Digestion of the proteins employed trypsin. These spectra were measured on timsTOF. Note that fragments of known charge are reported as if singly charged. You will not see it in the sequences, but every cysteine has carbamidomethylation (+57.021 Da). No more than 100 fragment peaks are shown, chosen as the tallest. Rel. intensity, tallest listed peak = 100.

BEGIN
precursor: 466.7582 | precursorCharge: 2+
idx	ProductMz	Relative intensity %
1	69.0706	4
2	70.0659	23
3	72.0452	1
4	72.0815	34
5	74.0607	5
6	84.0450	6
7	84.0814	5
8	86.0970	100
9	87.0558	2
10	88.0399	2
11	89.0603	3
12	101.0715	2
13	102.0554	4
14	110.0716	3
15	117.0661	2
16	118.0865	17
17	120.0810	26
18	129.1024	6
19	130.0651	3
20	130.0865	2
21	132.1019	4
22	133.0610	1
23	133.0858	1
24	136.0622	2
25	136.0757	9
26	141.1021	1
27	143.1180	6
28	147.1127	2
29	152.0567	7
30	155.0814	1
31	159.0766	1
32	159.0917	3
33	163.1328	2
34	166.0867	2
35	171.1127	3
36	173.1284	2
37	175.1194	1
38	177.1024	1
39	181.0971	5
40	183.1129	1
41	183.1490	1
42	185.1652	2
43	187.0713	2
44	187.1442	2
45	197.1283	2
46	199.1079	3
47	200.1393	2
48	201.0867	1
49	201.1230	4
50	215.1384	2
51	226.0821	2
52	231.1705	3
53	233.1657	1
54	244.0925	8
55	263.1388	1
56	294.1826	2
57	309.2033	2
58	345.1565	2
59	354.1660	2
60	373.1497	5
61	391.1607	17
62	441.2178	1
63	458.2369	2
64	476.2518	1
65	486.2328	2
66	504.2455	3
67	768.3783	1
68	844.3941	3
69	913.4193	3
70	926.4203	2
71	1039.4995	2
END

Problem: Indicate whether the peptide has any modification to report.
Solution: No.

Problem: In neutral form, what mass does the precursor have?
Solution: In daltons, 931.502, from (m/z − 1.00728) × 2.

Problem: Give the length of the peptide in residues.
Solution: Residues: 8.

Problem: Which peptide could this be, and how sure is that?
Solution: {"ENFIPTIV": 0.95}

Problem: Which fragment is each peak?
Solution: 70.0659 -> imm(P) | 72.0815 -> imm(V) | 74.0607 -> imm(T) | 84.0450 -> imm(E-H2O) | 86.0970 -> imm(L/I) | 87.0558 -> imm(N) | 102.0554 -> a1 | 118.0865 -> y1 | 120.0810 -> imm(F) | 171.1127 -> int. PT-CO | 181.0971 -> int. PT-H2O | 187.1442 -> int. TI-CO | 197.1283 -> int. TI-H2O | 199.1079 -> int. PT | 215.1384 -> int. TI | 226.0821 -> b2-H2O | 231.1705 -> y2 | 244.0925 -> b2 | 373.1497 -> b3-H2O | 391.1607 -> b3 | 476.2518 -> a4 | 486.2328 -> b4-H2O | 504.2455 -> b4

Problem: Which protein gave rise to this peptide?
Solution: Cytoplasmic dynein 1 heavy chain 1 (Dync1h1, Q9JHU4), residues 3343 to 3350.

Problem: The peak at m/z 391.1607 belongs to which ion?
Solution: It is b3 at m/z 391.1607: the first 3 residues (ENF), charge 1+.

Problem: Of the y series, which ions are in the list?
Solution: y1 and y2.

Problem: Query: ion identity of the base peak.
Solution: The peak at m/z 86.0970 is assigned to imm(L/I), which represents the immonium ion of leucine or isoleucine.